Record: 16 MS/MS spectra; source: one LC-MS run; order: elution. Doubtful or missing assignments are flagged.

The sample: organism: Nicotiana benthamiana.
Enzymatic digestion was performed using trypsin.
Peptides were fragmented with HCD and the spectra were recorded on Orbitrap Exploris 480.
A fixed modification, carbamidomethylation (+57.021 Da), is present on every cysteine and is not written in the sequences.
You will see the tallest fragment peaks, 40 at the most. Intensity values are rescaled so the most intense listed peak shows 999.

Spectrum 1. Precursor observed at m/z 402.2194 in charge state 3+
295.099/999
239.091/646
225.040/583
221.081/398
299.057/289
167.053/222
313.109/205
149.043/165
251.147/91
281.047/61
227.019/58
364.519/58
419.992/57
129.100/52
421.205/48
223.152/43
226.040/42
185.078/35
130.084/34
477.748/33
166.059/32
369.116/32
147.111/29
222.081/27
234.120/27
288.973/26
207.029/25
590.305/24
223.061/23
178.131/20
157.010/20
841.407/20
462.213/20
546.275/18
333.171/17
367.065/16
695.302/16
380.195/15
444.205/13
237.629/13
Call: LHIGGHKEGEK - highly likely
Residues the ladder does not order: G4-H6, G9-E10
Matched peaks: 147.111 y1 | 333.171 y3 | 462.213 y4 | 590.305 y5 | 841.407 y8 | 421.205 y8²⁺ | 477.748 y9²⁺ | 546.275 y10²⁺ | 364.519 y10³⁺ | 251.147 b2 | 129.100 y1-H2O | 130.084 y1-NH3 | 444.205 y4-H2O | 223.152 a2

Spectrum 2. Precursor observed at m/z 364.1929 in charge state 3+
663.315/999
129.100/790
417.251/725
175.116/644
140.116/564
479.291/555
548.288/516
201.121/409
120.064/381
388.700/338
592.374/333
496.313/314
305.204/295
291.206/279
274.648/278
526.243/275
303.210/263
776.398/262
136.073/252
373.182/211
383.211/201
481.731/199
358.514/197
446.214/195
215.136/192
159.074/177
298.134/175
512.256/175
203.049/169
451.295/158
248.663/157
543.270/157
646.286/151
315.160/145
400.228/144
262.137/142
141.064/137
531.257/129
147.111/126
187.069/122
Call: KADIDMNKR - almost certain
Residues the ladder does not order: none
Matched peaks: 175.116 y1 | 303.210 y2 | 417.251 y3 | 548.288 y4 | 274.648 y4²⁺ | 663.315 y5 | 776.398 y6 | 388.700 y6²⁺ | 446.214 y7²⁺ | 481.731 y8²⁺ | 315.160 b3 | 543.270 b5 | 400.228 y3-NH3 | 531.257 y4-NH3 | 646.286 y5-NH3 | 298.134 b3-NH3 | 526.243 b5-NH3 | 358.514 precursor-NH3³⁺ | 159.074 int(AD-CO) | 187.069 int(AD)

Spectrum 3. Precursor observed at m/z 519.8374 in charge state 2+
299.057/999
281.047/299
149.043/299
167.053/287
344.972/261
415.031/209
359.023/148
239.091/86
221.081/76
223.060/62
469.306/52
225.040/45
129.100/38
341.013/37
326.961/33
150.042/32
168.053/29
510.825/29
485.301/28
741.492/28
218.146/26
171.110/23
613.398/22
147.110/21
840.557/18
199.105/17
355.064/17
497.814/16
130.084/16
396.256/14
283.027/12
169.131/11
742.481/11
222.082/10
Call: TPVKKPAVAK - highly likely
Residues the ladder does not order: P6-V8
Matched peaks: 147.110 y1 | 218.146 y2 | 485.301 y5 | 613.398 y6 | 741.492 y7 | 840.557 y8 | 469.306 y9²⁺ | 199.105 b2 | 129.100 y1-H2O | 130.084 y1-NH3 | 171.110 a2 | 510.825 precursor-H2O²⁺

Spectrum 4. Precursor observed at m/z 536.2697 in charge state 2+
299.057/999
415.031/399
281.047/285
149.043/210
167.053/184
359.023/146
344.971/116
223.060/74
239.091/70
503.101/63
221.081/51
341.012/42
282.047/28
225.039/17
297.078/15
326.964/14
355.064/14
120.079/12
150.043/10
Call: GTFSAAHPQR - about even
Matched peaks: 120.079 immonium F

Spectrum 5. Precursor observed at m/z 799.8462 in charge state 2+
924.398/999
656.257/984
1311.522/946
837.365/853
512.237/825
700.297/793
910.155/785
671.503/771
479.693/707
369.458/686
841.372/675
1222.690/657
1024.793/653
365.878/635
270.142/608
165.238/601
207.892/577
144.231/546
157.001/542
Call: SSLSGQDSHGMYSSR - highly likely
Residues the ladder does not order: S1-L3, S4-D7, G10-M11, Y12-R15
Matched peaks: 512.237 y4 | 700.297 y6 | 837.365 y7 | 924.398 y8 | 1311.522 y12 | 656.257 y12²⁺ | 270.142 b3-H2O

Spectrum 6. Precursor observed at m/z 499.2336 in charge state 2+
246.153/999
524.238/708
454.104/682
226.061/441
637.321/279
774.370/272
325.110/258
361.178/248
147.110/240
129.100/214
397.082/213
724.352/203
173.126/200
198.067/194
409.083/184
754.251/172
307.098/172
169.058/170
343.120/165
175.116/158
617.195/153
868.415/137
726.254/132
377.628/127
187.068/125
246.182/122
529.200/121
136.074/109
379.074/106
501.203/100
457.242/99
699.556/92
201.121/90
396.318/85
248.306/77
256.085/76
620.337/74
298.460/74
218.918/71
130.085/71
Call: EGSSLYDAR - almost certain
Residues the ladder does not order: E1-G2
Matched peaks: 175.116 y1 | 246.153 y2 | 361.178 y3 | 524.238 y4 | 637.321 y5 | 724.352 y6 | 187.068 b2 | 169.058 b2-H2O | 256.085 b3-H2O | 343.120 b4-H2O | 173.126 int(SL-CO) | 201.121 int(SL) | 136.074 immonium Y

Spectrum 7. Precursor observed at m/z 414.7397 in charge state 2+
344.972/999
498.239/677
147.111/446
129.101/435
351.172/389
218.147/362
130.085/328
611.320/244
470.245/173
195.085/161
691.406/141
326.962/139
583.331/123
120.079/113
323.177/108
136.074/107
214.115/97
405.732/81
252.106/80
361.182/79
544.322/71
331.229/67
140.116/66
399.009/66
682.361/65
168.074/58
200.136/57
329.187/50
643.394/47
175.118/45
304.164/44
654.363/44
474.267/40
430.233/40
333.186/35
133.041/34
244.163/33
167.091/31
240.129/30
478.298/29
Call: HGGVFIAK - almost certain
Residues the ladder does not order: none
Matched peaks: 147.111 y1 | 218.147 y2 | 331.229 y3 | 478.298 y4 | 691.406 y7 | 195.085 b2 | 252.106 b3 | 351.172 b4 | 498.239 b5 | 611.320 b6 | 682.361 b7 | 129.101 y1-H2O | 130.085 y1-NH3 | 200.136 y2-H2O | 167.091 a2 | 323.177 a4 | 470.245 a5 | 583.331 a6 | 654.363 a7 | 405.732 precursor-H2O²⁺ | 214.115 int(GGV) | 304.164 int(GVF) | 361.182 int(GGVF) | 120.079 immonium F

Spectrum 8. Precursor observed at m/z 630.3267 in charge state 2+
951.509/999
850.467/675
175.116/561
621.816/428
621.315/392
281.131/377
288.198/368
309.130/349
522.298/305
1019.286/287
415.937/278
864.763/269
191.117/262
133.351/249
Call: GGGHTSQIYAIR - highly likely
Residues the ladder does not order: G1-H4, S6-I8, Y9-A10
Matched peaks: 175.116 y1 | 288.198 y2 | 522.298 y4 | 850.467 y7 | 951.509 y8 | 309.130 b4 | 281.131 a4 | 621.315 precursor-H2O²⁺ | 621.816 precursor-NH3²⁺

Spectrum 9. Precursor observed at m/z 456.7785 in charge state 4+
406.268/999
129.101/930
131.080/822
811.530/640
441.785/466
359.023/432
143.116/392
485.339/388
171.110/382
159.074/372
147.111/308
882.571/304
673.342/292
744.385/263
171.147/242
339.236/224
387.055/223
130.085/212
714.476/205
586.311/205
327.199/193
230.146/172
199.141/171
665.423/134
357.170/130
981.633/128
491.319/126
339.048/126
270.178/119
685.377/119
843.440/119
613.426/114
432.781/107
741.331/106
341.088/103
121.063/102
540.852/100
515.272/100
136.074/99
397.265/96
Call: SATKVDAAVVAPTKPLKK - almost certain
Residues the ladder does not order: S1-A2, T3-A7, P15-K17
Matched peaks: 147.111 y1 | 485.339 y4 | 613.426 y5 | 714.476 y6 | 811.530 y7 | 406.268 y7²⁺ | 882.571 y8 | 441.785 y8²⁺ | 981.633 y9 | 491.319 y9²⁺ | 540.852 y10²⁺ | 159.074 b2 | 673.342 b7 | 744.385 b8 | 843.440 b9 | 129.101 y1-H2O | 130.085 y1-NH3 | 397.265 y7-H2O²⁺ | 432.781 y8-H2O²⁺ | 131.080 a2 | 143.116 int(AV-CO) | 171.110 int(AV) | 171.147 int(VV-CO) | 199.141 int(VV) | 230.146 int(TK) | 270.178 int(AVV) | 327.199 int(PTK) | 339.236 int(KPL) | 357.170 int(VDAA) | 665.423 int(PTKPLK)

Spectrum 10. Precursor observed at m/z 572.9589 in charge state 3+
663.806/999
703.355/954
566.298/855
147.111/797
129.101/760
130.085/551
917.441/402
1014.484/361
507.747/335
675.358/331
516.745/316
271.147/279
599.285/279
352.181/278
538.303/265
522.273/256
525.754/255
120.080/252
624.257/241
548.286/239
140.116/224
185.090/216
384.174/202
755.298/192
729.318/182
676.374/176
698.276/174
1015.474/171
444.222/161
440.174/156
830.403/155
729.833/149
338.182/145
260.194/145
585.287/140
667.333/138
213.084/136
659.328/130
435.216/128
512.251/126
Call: RNPPTHPSYFEMIK - highly likely
Residues the ladder does not order: R1-N2, P3-T5
Matched peaks: 147.111 y1 | 260.194 y2 | 830.403 y6 | 917.441 y7 | 1014.484 y8 | 507.747 y8²⁺ | 271.147 b2 | 566.298 b5 | 703.355 b6 | 352.181 b6²⁺ | 444.222 b8²⁺ | 525.754 b9²⁺ | 599.285 b10²⁺ | 663.806 b11²⁺ | 129.101 y1-H2O | 130.085 y1-NH3 | 548.286 b5-H2O | 435.216 b8-H2O²⁺ | 516.745 b9-H2O²⁺ | 538.303 a5 | 675.358 a6 | 185.090 int(PS) | 440.174 int(YFE) | 624.257 int(PSYFE) | 755.298 int(PSYFEM) | 120.080 immonium F

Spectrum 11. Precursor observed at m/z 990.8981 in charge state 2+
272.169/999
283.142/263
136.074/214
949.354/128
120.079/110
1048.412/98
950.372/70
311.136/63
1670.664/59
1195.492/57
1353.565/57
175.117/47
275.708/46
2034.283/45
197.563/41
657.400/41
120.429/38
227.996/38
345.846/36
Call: YFSDDGTFVCEGESDPR - highly likely
Residues the ladder does not order: Y1-F2, S3-D5, G6-T7, C10-D15
Matched peaks: 175.117 y1 | 272.169 y2 | 949.354 y8 | 1048.412 y9 | 1195.492 y10 | 1353.565 y12 | 311.136 b2 | 283.142 a2 | 120.079 immonium F | 136.074 immonium Y

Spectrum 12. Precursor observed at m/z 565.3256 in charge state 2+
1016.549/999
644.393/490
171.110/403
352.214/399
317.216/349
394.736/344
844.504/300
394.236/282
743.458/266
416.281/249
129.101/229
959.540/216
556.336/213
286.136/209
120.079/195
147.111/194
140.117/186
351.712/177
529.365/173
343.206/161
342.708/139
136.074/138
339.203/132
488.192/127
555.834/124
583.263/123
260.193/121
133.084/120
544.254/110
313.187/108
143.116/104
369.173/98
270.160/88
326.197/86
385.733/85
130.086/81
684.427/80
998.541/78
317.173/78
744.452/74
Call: IGDTVDIVGLK - almost certain
Residues the ladder does not order: none
Matched peaks: 147.111 y1 | 260.193 y2 | 317.216 y3 | 416.281 y4 | 529.365 y5 | 644.393 y6 | 743.458 y7 | 844.504 y8 | 959.540 y9 | 1016.549 y10 | 171.110 b2 | 286.136 b3 | 129.101 y1-H2O | 130.086 y1-NH3 | 998.541 y10-H2O | 369.173 b4-H2O | 583.263 b6-H2O | 143.116 a2

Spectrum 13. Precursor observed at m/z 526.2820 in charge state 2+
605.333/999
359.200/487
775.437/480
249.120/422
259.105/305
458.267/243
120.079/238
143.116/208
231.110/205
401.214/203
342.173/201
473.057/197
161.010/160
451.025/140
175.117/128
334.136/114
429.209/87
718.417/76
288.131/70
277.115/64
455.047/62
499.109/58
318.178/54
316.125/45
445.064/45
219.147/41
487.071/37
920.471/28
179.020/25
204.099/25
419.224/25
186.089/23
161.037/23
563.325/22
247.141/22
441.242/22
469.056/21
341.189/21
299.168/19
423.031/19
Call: EFGIFVPSR - almost certain
Residues the ladder does not order: E1-F2, P7-S8
Matched peaks: 175.117 y1 | 359.200 y3 | 458.267 y4 | 605.333 y5 | 718.417 y6 | 775.437 y7 | 277.115 b2 | 334.136 b3 | 341.189 y3-H2O | 342.173 y3-NH3 | 441.242 y4-NH3 | 259.105 b2-H2O | 316.125 b3-H2O | 429.209 b4-H2O | 249.120 a2 | 219.147 int(FV-CO) | 247.141 int(FV) | 318.178 int(FGI) | 120.079 immonium F

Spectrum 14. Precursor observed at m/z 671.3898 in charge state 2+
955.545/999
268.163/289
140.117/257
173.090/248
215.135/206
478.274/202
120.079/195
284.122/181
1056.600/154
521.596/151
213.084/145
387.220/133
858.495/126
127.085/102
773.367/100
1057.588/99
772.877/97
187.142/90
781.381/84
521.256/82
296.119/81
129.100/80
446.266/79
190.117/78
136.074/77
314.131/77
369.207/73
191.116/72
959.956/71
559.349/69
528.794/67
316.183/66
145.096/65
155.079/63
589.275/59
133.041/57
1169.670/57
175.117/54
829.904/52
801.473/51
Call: ATLTVPSVLTSPR - about even / ATLTPVSVLTSPR - about even
Matched peaks for the first candidate: 175.117 y1 | 955.545 y9 | 478.274 y9²⁺ | 1056.600 y10 | 528.794 y10²⁺ | 1169.670 y11 | 173.090 b2 | 387.220 b4 | 155.079 b2-H2O | 268.163 b3-H2O | 369.207 b4-H2O | 145.096 a2 | 187.142 int(TL-CO) | 215.135 int(TL) | 316.183 int(TLT)

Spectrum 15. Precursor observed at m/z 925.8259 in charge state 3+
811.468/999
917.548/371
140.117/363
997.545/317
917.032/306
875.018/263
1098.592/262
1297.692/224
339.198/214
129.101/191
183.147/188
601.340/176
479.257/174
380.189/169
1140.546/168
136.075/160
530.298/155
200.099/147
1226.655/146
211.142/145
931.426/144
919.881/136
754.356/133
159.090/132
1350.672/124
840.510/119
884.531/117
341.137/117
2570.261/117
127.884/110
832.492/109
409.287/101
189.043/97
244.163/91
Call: EIHVAGFTSPTPIQAQTWPIALQNR - highly likely
Residues the ladder does not order: E1-H3, A5-T11, P12-I13, P19-I20, L22-R25
Matched peaks: 530.298 y4 | 601.340 y5 | 811.468 y7 | 997.545 y8 | 1098.592 y9 | 1226.655 y10 | 1297.692 y11 | 380.189 b3 | 479.257 b4 | 1140.546 b11 | 1350.672 b13 | 183.147 int(PI-CO) | 200.099 int(QA) | 211.142 int(PI) | 339.198 int(PIQ) | 159.090 immonium W

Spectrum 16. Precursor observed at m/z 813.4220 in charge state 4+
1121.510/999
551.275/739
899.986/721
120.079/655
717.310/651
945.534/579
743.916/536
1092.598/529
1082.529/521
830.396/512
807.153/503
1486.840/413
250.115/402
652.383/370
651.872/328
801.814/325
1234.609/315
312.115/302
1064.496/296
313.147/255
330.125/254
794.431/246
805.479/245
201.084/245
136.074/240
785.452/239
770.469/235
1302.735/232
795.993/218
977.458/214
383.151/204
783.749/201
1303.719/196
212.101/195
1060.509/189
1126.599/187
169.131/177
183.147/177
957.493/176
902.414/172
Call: EAEAPVGFTPPQLDPNTPSPIFGGSTGGLLRK - highly likely
Residues the ladder does not order: E1-A2, A4-T9, P11-L13, P15-N16, P18-S19, P20-I21, G23-K32
Matched peaks: 945.534 y10 | 1092.598 y11 | 1302.735 y13 | 651.872 y13²⁺ | 1486.840 y15 | 743.916 y15²⁺ | 794.431 y16²⁺ | 899.986 y18²⁺ | 957.493 y19²⁺ | 1126.599 y22²⁺ | 783.749 y23³⁺ | 201.084 b2 | 330.125 b3 | 902.414 b9 | 312.115 b3-H2O | 383.151 b4-H2O | 212.101 int(PN) | 313.147 int(PNT) | 551.275 int(PPQLD) | 120.079 immonium F